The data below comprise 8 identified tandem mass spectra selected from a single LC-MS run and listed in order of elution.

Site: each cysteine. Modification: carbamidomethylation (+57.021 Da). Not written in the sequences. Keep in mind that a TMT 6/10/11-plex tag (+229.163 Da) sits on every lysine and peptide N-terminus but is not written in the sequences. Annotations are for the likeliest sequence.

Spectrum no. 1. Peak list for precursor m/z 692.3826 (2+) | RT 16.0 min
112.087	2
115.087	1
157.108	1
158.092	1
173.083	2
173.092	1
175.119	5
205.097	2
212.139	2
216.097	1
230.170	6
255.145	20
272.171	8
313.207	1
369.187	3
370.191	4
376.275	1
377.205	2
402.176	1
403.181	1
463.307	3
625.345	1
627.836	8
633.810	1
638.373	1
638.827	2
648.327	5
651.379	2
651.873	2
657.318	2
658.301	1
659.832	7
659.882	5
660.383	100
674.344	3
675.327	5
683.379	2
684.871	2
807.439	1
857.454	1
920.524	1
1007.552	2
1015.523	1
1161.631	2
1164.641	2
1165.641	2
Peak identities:
- 376.28: y(1)
- 463.31: y(2)
- 807.44: y(5)
- 920.52: y(6)
- 1007.55: y(7)
- 377.21: b(1)
- 674.34: b(4)-NH3
- 857.45: b(6)-CH4SO
- 660.38: p-CH4SO++
- 683.38: p-H2O++
- 230.17: cleaved tag
First choice: M[+15.9949]SLNTESK - 0.90
Calculated monoisotopic mass: 1382.7481 Da | Explained intensity: 53% | Order not fixed by the main ion series: N4-E6

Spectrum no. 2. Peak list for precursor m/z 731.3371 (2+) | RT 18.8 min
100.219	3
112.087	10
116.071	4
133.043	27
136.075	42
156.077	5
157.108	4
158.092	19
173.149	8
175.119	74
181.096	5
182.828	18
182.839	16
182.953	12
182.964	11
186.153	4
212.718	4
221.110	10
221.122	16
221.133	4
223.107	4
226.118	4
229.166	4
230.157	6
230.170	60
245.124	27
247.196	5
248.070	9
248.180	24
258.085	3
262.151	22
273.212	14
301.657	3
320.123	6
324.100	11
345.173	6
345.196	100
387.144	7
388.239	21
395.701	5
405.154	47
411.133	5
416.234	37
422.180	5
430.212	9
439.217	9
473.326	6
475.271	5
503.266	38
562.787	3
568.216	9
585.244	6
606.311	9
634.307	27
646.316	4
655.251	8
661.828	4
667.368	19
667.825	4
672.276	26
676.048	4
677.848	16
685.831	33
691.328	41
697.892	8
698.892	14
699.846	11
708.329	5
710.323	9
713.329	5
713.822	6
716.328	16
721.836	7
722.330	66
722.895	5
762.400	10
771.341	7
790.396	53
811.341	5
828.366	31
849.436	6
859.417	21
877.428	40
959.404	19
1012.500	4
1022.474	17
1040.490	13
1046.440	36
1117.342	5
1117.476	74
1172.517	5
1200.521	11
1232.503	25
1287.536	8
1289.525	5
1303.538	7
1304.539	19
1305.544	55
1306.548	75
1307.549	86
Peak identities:
- 175.12: y(1)
- 262.15: y(2)
- 422.18: y(3)
- 585.24: y(4)
- 672.28: y(5)
- 771.34: y(6)
- 828.37: y(7)
- 959.40: y(8)
- 1046.44: y(9)
- 1117.48: y(10)
- 345.20: b(1)
- 416.23: b(2)
- 503.27: b(3)
- 634.31: b(4)
- 691.33: b(5)
- 790.40: b(6)
- 877.43: b(7)
- 1040.49: b(8)
- 1200.52: b(9)
- 157.11: y(1)-H2O
- 158.09: y(1)-NH3
- 245.12: y(2)-NH3
- 405.15: y(3)-NH3
- 568.22: y(4)-NH3
- 655.25: y(5)-NH3
- 811.34: y(7)-NH3
- 859.42: b(7)-H2O
- 1022.47: b(8)-H2O
- 388.24: a(2)
- 475.27: a(3)
- 606.31: a(4)
- 762.40: a(6)
- 849.44: a(7)
- 1012.50: a(8)
- 722.33: p-H2O++
- 248.07: int CS
- 324.10: int YC
- 411.13: int SYC
- 112.09: R-NH3 immonium
- 133.04: C(cam) immonium
- 136.08: Y immonium
- 230.17: cleaved tag
First choice: DASMGVSYCSR - 0.99
Calculated monoisotopic mass: 1460.6591 Da | Explained intensity: 61% | Order not fixed by the main ion series: none

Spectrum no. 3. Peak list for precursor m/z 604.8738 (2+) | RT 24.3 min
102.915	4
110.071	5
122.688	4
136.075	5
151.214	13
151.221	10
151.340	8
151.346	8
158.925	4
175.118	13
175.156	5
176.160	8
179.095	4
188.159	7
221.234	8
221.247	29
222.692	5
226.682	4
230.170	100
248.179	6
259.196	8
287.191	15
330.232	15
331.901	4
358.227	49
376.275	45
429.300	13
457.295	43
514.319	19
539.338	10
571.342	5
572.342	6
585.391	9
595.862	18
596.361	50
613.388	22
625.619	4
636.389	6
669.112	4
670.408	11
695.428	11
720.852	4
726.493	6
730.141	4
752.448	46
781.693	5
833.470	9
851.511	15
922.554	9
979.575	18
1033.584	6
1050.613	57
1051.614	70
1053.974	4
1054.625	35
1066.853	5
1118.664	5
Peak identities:
- 376.28: y(1)
- 539.34: y(2)
- 596.36: y(3)
- 695.43: y(4)
- 752.45: y(5)
- 851.51: y(6)
- 922.55: y(7)
- 287.19: b(1)
- 358.23: b(2)
- 457.30: b(3)
- 514.32: b(4)
- 613.39: b(5)
- 670.41: b(6)
- 833.47: b(7)
- 259.20: a(1)
- 330.23: a(2)
- 429.30: a(3)
- 585.39: a(5)
- 595.86: p-H2O++
- 136.08: Y immonium
- 230.17: cleaved tag
First choice: GAVGVGYK - 0.99
Calculated monoisotopic mass: 1207.7331 Da | Explained intensity: 57% | Order not fixed by the main ion series: none

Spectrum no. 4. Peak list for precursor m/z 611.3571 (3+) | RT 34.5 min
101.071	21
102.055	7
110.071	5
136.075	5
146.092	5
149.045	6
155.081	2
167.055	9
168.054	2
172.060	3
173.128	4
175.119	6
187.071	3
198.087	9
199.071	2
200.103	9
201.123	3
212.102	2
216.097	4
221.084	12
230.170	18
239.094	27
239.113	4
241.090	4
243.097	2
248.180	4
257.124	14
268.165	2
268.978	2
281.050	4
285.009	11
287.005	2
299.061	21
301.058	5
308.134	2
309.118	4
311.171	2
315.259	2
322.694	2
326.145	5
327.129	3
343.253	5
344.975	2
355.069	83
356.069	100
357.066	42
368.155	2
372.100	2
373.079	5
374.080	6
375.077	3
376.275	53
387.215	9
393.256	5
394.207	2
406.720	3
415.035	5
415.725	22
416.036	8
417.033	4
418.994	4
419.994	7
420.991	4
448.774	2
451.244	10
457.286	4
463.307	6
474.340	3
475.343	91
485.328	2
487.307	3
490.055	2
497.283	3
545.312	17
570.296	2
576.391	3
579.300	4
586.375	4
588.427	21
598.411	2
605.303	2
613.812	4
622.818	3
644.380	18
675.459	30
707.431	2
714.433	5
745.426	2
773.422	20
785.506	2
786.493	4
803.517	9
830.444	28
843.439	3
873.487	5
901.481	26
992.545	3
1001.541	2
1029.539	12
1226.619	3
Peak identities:
- 376.28: y(1)
- 475.34: y(2)
- 588.43: y(3)
- 675.46: y(4)
- 803.52: y(5)
- 343.25: b(1)
- 545.31: b(3)
- 644.38: b(4)
- 773.42: b(5)
- 830.44: b(6)
- 901.48: b(7)
- 1029.54: b(8)
- 785.51: y(5)-H2O
- 786.49: y(5)-NH3
- 393.26: y(5)-H2O++
- 457.29: y(6)-H2O++
- 1226.62: b(10)-H2O
- 315.26: a(1)
- 745.43: a(5)
- 873.49: a(7)
- 1001.54: a(8)
- 257.12: int GAQ
- 101.07: Q immonium
- 102.06: E immonium
- 230.17: cleaved tag
First choice: LSDVEGAQQSIVK - 0.99
Calculated monoisotopic mass: 1831.0457 Da | Explained intensity: 42% | Order not fixed by the main ion series: S2-D3

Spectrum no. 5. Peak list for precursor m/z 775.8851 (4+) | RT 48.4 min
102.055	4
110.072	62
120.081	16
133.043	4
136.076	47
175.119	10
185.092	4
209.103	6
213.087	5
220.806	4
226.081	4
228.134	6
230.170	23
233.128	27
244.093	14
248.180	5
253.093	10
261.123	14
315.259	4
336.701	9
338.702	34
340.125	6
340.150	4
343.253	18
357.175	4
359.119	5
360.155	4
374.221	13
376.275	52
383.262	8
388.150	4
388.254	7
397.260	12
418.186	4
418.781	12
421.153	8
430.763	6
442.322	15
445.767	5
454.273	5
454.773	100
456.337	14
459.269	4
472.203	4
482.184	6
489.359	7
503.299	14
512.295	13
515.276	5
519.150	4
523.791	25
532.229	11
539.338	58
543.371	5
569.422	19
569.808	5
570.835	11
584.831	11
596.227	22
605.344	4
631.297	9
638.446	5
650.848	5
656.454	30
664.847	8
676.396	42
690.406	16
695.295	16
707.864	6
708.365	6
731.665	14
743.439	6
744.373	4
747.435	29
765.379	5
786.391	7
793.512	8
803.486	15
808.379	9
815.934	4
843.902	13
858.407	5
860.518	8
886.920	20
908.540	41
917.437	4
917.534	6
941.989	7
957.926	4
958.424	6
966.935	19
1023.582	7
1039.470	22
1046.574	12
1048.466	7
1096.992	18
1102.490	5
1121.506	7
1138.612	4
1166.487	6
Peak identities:
- 376.28: y(1)
- 539.34: y(2)
- 676.40: y(3)
- 338.70: y(3)++
- 747.44: y(4)
- 374.22: y(4)++
- 860.52: y(5)
- 430.76: y(5)++
- 1023.58: y(6)
- 512.30: y(6)++
- 1138.61: y(7)
- 569.81: y(7)++
- 707.86: y(9)++
- 765.38: y(10)++
- 858.41: y(12)++
- 886.92: y(13)++
- 966.94: y(14)++
- 1048.47: y(15)++
- 1096.99: y(16)++
- 731.67: y(16)+++
- 343.25: b(1)
- 456.34: b(2)
- 569.42: b(3)
- 656.45: b(4)
- 793.51: b(5)
- 397.26: b(5)++
- 908.54: b(6)
- 454.77: b(6)++
- 503.30: b(7)++
- 584.83: b(8)++
- 664.85: b(9)++
- 786.39: b(12)++
- 843.90: b(13)++
- 917.44: b(14)++
- 1039.47: b(16)++
- 957.93: y(14)-H2O++
- 958.42: y(14)-NH3++
- 638.45: b(4)-H2O
- 388.25: b(5)-H2O++
- 445.77: b(6)-H2O++
- 315.26: a(1)
- 185.09: int DP-CO
- 209.10: int AH
- 213.09: int DP
- 226.08: int GGE-H2O
- 233.13: int PY-CO
- 244.09: int GGE
- 253.09: int HD
- 261.12: int PY
- 340.13: int SHD
- 359.12: int GGED
- 421.15: int PYC
- 102.06: E immonium
- 110.07: H immonium
- 120.08: F immonium
- 133.04: C(cam) immonium
- 136.08: Y immonium
- 230.17: cleaved tag
- 708.37: y(9)++ 13C
First choice: IILSHDPYCGGEDFEDYLAHYK - 0.99
Calculated monoisotopic mass: 3099.5054 Da | Explained intensity: 75% | Order not fixed by the main ion series: G11-E12

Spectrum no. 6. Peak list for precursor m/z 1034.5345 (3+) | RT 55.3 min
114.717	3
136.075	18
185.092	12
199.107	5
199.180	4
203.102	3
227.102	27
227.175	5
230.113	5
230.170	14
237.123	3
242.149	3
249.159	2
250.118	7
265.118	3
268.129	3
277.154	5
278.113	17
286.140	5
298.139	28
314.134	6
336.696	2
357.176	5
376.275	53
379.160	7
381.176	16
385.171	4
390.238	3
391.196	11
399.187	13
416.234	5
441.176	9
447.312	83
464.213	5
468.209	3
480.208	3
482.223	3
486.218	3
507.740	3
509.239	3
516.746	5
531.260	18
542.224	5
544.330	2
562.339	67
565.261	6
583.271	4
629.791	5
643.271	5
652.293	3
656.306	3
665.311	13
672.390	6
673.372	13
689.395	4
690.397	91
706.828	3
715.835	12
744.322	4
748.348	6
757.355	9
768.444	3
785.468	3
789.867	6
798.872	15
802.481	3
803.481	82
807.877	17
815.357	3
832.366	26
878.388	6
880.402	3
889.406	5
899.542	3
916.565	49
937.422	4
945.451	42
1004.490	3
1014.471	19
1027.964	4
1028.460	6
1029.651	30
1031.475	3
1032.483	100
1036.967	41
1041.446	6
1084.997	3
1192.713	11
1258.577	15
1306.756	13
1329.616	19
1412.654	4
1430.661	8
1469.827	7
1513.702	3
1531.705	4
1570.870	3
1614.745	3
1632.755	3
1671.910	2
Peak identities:
- 376.28: y(1)
- 447.31: y(2)
- 562.34: y(3)
- 690.40: y(4)
- 803.48: y(5)
- 916.57: y(6)
- 1029.65: y(7)
- 1192.71: y(8)
- 1306.76: y(9)
- 1469.83: y(10)
- 1570.87: y(11)
- 1671.91: y(12)
- 416.23: b(2)
- 531.26: b(3)
- 832.37: b(5)
- 945.45: b(6)
- 1032.48: b(7)
- 1258.58: b(9)
- 1329.62: b(10)
- 1430.66: b(11)
- 1531.71: b(12)
- 1632.76: b(13)
- 544.33: y(3)-H2O
- 672.39: y(4)-H2O
- 673.37: y(4)-NH3
- 336.70: y(4)-H2O++
- 785.47: y(5)-H2O
- 899.54: y(6)-NH3
- 1014.47: b(7)-H2O
- 1412.65: b(11)-H2O
- 1513.70: b(12)-H2O
- 1614.75: b(13)-H2O
- 1004.49: a(7)
- 185.09: int SP
- 199.11: int PE-CO
- 199.18: int LL-CO
- 203.10: int TT
- 227.10: int PE
- 227.18: int LL
- 237.12: int TY-CO
- 242.15: int LQ
- 249.16: int YL-CO
- 250.12: int YN-CO
- 265.12: int TY
- 277.15: int YL
- 278.11: int YN
- 298.14: int PEA
- 314.13: int SPE
- 357.18: int LQD
- 379.16: int TYN
- 385.17: int SPEA
- 390.24: int YLL
- 391.20: int NYL
- 399.19: int PEAT
- 441.18: int YNY
- 480.21: int TTYN
- 542.22: int TYNY
- 136.08: Y immonium
- 230.17: cleaved tag
First choice: ADDWDLSPEATTTYNYLLLQDAK - 0.99
Calculated monoisotopic mass: 3100.5647 Da | Explained intensity: 80% | Order not fixed by the main ion series: A1-D2, W4-D5, P8-E9

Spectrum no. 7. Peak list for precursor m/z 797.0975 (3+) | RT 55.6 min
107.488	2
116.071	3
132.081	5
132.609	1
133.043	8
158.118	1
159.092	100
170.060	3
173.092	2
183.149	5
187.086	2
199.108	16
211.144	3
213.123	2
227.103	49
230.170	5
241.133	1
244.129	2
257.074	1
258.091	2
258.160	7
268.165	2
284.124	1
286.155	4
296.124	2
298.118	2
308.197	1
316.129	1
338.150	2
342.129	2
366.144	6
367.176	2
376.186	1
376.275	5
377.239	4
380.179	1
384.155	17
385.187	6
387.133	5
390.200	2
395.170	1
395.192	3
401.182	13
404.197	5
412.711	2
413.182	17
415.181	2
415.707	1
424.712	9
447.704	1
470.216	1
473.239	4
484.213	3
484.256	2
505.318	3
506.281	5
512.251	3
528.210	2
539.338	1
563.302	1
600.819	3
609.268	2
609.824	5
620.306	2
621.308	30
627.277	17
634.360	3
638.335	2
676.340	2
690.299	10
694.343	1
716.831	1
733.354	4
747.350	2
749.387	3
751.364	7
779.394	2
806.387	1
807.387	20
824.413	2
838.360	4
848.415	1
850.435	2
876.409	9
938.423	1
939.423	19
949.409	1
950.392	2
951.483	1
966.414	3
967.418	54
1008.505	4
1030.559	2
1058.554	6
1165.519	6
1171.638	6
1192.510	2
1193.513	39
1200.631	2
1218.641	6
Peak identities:
- 376.28: y(1)
- 505.32: y(2)
- 634.36: y(3)
- 749.39: y(4)
- 850.44: y(5)
- 951.48: y(6)
- 1008.51: y(7)
- 1218.64: y(9)
- 609.82: y(9)++
- 563.30: b(3)
- 694.34: b(4)
- 751.36: b(5)
- 848.42: b(6)
- 1058.55: b(8)
- 1171.64: b(9)
- 1200.63: y(9)-H2O
- 600.82: y(9)-H2O++
- 733.35: b(5)-H2O
- 1030.56: a(8)
- 230.17: cleaved tag
First choice: GFEMGPPLLPLGTTDEEK - 0.90
Calculated monoisotopic mass: 2388.2652 Da | Explained intensity: 11% | Order not fixed by the main ion series: G1-E3, P7-L8, P10-L11

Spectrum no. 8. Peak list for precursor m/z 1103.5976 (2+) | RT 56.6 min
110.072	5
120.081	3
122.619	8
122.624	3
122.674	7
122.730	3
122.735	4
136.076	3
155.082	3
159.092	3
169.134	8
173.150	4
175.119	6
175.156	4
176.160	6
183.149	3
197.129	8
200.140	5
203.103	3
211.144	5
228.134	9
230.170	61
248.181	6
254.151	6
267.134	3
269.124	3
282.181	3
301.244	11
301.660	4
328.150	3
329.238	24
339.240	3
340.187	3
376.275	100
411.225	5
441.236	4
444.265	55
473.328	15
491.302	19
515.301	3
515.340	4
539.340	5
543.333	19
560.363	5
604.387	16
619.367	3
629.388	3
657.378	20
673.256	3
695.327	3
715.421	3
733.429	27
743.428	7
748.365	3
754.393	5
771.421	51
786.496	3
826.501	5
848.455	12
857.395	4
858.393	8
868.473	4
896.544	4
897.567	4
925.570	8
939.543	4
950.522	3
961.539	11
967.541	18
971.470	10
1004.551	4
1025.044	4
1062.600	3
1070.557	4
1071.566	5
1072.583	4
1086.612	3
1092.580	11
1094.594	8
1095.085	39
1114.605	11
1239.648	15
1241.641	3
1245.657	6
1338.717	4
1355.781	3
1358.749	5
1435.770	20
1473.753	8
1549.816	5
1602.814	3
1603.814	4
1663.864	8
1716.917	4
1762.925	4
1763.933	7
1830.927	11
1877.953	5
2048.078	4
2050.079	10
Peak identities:
- 376.28: y(1)
- 491.30: y(2)
- 604.39: y(3)
- 733.43: y(4)
- 848.46: y(5)
- 961.54: y(6)
- 1092.58: y(7)
- 1239.65: y(8)
- 1338.72: y(9)
- 1435.77: y(10)
- 1549.82: y(11)
- 1663.86: y(12)
- 1762.93: y(13)
- 1877.95: y(14)
- 329.24: b(1)
- 444.27: b(2)
- 543.33: b(3)
- 657.38: b(4)
- 771.42: b(5)
- 868.47: b(6)
- 967.54: b(7)
- 1114.61: b(8)
- 1245.66: b(9)
- 1473.75: b(11)
- 1602.81: b(12)
- 1830.93: b(14)
- 715.42: y(4)-H2O
- 754.39: b(5)-NH3
- 950.52: b(7)-NH3
- 301.24: a(1)
- 515.34: a(3)
- 743.43: a(5)
- 939.54: a(7)
- 1086.61: a(8)
- 1094.59: p-H2O++
- 1095.09: p-NH3++
- 169.13: int PV-CO
- 197.13: int PV
- 120.08: F immonium
- 230.17: cleaved tag
- 1603.81: b(12) 13C
- 1763.93: y(13) 13C
First choice: VDVNNPVFMLDEIDK - 0.99
Calculated monoisotopic mass: 2205.1757 Da | Explained intensity: 72% | Order not fixed by the main ion series: none

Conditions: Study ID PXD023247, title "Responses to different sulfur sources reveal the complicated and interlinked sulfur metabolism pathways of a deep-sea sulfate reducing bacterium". Sample species: Oceanidesulfovibrio marinus. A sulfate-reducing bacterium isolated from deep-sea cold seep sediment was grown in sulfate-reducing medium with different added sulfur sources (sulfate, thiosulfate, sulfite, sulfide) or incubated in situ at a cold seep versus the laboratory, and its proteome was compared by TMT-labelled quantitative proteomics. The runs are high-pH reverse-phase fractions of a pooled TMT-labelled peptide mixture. Experimental condition: run type: fraction series; strain: CS1; material: cells. The peptides come from proteins digested with trypsin. The spectra come from Q Exactive Plus, and fragmentation was by HCD.